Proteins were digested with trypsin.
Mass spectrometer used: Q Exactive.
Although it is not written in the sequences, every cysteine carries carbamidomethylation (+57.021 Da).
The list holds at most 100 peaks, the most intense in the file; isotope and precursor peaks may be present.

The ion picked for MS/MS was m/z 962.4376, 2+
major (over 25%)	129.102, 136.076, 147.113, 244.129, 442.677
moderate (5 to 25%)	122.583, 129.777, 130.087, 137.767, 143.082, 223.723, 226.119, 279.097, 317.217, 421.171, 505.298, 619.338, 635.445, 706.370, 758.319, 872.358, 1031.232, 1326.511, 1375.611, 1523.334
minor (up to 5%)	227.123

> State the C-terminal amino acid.
Lysine, i.e. K.

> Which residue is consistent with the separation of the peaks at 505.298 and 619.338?
Observed difference: 114.040. Matching residue: asparagine (N). Residue mass: 114.043.

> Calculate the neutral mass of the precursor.
1922.861 Da. Working: subtract the proton mass 1.00728 from the m/z, then multiply by 2.

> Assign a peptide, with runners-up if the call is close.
{"AAYDKYDEFDSNTSAVK": 0.99}

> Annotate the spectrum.
129.102  y(1)-H2O
130.087  y(1)-NH3
136.076  imm Y
143.082  b(2)
147.113  y(1)
244.129  DK internal
279.097  YD internal
317.217  y(3)
421.171  b(4)
505.298  y(5)
619.338  y(6)
706.370  y(7)
1375.611  y(12)

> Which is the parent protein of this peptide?
Lipoprotein (HMPREF9195_01508, A0AA87NQS1, Treponema medium), residues 208 to 224.

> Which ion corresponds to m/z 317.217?
That peak, m/z 317.217, is y(3): the last 3 residues (AVK), charge 1+.

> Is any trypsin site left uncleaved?
Total missed: 1 (after K5).